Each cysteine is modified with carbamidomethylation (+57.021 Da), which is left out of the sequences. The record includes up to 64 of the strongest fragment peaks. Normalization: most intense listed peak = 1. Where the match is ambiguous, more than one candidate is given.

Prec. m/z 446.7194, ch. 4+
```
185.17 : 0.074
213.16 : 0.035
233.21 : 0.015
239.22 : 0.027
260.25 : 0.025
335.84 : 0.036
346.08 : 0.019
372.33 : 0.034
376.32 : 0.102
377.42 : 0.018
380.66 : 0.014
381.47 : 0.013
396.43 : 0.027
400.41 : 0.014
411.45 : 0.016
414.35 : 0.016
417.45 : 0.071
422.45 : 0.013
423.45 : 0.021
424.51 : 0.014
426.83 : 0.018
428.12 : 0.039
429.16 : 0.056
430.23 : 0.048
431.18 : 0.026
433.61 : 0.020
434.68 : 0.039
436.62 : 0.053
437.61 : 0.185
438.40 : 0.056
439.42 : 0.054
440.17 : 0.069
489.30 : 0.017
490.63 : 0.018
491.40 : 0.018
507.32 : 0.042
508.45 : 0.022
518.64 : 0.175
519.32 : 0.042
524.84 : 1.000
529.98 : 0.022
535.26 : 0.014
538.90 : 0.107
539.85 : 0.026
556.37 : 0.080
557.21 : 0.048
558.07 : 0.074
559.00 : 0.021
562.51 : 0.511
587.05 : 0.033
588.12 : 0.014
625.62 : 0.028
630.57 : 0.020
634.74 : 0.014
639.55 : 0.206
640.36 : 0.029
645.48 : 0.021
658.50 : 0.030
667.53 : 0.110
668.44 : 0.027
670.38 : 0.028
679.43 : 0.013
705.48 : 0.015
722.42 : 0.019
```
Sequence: VITHPWHGGEYMTQK
ID confidence: 99%
Not ruled out: n/a
Theoretical neutral mass: 1782.8512 Da
Error: -1.5 ppm
Bond coverage: 6 of 14
Precursor neutral mass: 1782.848 Da
Residues whose order the peaks leave open: T3-H4, P5-E10, T13-K15
Peak annotations: 185.17 = a2 | 213.16 = b2 | 376.32 = y3 | 377.42 = y3 13C | 507.32 = y4 | 518.64 = y13-H2O+++ | 524.84 = y13+++ | 562.51 = y14+++ | 639.55 = b11++ | 667.53 = y11++ | 670.38 = y5

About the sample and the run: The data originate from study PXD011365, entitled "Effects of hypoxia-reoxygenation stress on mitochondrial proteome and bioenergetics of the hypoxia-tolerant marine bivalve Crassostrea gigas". The sample under study is from Magallana gigas. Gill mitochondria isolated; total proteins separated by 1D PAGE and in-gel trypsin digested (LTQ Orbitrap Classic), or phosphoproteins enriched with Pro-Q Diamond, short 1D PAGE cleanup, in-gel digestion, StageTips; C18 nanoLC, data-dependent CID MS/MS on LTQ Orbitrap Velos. Experimental condition: material: gill mitochondria; extract: phosphoprotein-enriched mitochondrial proteins. The digest was prepared with trypsin. The fragment scans are low resolution (about ±0.5 m/z).